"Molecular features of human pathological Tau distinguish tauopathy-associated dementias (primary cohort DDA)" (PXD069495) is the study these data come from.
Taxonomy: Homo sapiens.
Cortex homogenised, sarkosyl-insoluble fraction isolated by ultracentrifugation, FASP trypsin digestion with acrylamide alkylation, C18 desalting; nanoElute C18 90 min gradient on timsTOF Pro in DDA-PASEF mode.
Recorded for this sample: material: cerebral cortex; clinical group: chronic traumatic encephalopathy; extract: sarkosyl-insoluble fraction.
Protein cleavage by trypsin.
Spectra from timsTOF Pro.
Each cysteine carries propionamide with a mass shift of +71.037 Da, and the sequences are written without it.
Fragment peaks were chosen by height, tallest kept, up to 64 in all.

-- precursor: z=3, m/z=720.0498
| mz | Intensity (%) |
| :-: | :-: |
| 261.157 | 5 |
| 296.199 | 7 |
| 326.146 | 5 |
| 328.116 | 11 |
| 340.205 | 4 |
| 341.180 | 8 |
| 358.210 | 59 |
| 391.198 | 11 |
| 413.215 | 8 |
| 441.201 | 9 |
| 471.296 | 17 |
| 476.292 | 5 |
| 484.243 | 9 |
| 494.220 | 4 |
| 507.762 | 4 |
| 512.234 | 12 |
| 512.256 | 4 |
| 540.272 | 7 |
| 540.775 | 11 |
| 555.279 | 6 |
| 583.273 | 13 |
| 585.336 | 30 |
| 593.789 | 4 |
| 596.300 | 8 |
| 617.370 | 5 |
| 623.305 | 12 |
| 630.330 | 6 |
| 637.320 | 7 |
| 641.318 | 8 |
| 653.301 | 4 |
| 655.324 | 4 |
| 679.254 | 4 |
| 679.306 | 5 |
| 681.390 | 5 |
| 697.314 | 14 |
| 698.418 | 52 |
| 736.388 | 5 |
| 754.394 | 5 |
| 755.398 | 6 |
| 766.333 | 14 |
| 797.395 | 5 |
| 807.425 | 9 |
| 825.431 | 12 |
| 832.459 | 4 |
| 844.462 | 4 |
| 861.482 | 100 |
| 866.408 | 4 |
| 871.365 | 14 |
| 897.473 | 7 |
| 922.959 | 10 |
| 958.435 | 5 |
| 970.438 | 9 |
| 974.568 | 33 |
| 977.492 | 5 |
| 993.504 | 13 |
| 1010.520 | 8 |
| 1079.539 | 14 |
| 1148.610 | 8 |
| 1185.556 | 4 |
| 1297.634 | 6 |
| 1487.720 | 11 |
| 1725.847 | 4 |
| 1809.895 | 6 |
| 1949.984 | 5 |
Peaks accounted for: 261.157 -> y2, 358.210 -> y3, 471.296 -> y4, 585.336 -> y5, 698.418 -> y6, 861.482 -> y7, 974.568 -> y8, 1148.610 -> y9, 922.959 -> y16++, 641.318 -> b6, 754.394 -> b7, 825.431 -> b8, 1010.520 -> b10, 1297.634 -> b12, 341.180 -> y3-NH3, 681.390 -> y6-NH3, 844.462 -> y7-NH3, 296.199 -> b3-H2O, 623.305 -> b6-H2O, 736.388 -> b7-H2O, 807.425 -> b8-H2O, 993.504 -> b10-NH3, 328.116 -> internal PDD, 391.198 -> internal YLN, 441.201 -> internal PDDI, 512.234 -> internal PDDIA, 583.273 -> internal PDDIAA
Best hit: LTVPDDIAANCIYLNIPNK
Confidence: 99%
Next best: none found
Elemental formula: C96H156N24O30S | Calculated monoisotopic mass: 2157.1140 Da | Explained intensity: 66% | Backbone bonds with an ion: 12 of 18 | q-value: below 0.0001 | Protein: N(G),N(G)-dimethylarginine dimethylaminohydrolase 1 (DDAH1, O94760) | Location: 212-230 | Protein's organism: Homo sapiens